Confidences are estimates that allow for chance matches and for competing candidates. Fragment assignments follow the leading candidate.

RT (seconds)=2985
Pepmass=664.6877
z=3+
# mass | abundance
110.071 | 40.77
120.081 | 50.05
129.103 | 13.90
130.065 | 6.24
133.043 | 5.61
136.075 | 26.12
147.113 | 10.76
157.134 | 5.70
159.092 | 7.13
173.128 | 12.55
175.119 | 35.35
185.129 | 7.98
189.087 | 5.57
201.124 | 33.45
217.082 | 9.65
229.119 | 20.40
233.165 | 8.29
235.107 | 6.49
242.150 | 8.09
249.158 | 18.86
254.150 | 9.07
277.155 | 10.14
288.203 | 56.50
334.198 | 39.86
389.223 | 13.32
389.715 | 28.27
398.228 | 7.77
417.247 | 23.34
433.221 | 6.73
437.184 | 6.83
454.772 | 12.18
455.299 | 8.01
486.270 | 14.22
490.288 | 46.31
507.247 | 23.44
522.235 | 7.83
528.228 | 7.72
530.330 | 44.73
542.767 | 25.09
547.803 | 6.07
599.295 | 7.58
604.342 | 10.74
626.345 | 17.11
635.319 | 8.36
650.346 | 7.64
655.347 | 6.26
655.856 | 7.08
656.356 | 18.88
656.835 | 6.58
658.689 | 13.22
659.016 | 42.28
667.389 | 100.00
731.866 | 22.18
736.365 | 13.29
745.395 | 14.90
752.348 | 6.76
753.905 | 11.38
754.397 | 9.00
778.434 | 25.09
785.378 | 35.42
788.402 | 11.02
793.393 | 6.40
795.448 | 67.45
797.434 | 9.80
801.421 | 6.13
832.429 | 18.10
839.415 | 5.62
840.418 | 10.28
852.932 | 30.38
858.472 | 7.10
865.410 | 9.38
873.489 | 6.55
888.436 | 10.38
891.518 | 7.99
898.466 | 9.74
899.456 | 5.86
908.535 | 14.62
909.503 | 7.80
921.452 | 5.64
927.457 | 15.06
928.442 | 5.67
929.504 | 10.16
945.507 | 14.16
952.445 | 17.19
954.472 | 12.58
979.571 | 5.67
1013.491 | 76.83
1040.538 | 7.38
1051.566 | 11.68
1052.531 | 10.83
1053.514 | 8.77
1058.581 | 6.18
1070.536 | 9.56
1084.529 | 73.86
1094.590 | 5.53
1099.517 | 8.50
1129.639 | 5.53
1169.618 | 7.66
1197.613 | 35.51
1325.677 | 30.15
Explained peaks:
y1 +R	175.119
y2 +I	288.203
y3 +E	417.247
y4 +I	530.330
y5 +H	667.389
y5 2+	334.198
y6 +Q	795.448
y6 2+	398.228
y7 +L	908.535
y7 2+	454.772
y8 +A	979.571
y8 2+	490.288
y9 +D	1094.590
y9 2+	547.803
y10 2+ +L	604.342
y13 2+ +PSD	753.905
y16 3+ +TLR	626.345
b2 +DT	217.082
b4 +LR	486.270
b7 +PSD	785.378
b8 +L	898.466
b9 +D	1013.491
b9 2+	507.247
b10 +A	1084.529
b10 2+	542.767
b11 +L	1197.613
b12 +Q	1325.677
b13 2+ +H	731.866
b14 2+ +I	788.402
b15 2+ +E	852.932
y6-H2O 2+	389.223
y6-NH3 2+	389.715
y13-NH3 2+	745.395
a2	189.087
a11	1169.618
prec-H2O 3+	658.689
prec-NH3 3+	659.016
int. AL-CO	157.134
int. AL	185.129
int. DL-CO	201.124
int. DL	229.119
int. LQ	242.150
int. PSDLD	528.228
imm(H)	110.071
Matches:
  DTLRPSDLDALQHIEIR (99%)
Theoretical neutral mass: 1991.0436 Da
Share of listed intensity explained: 66%
Bonds covered: 13 of 16
Measured neutral mass: 1991.041 Da

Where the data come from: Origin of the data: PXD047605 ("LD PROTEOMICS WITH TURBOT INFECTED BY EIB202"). Source organism: Scophthalmus maximus. Conditions of this sample: material: liver lipid droplets; time: 48 hours post-injection; treatment: PBS injection (control). Enzyme used for proteolysis: trypsin. How were the spectra acquired? On Q Exactive HF, using HCD.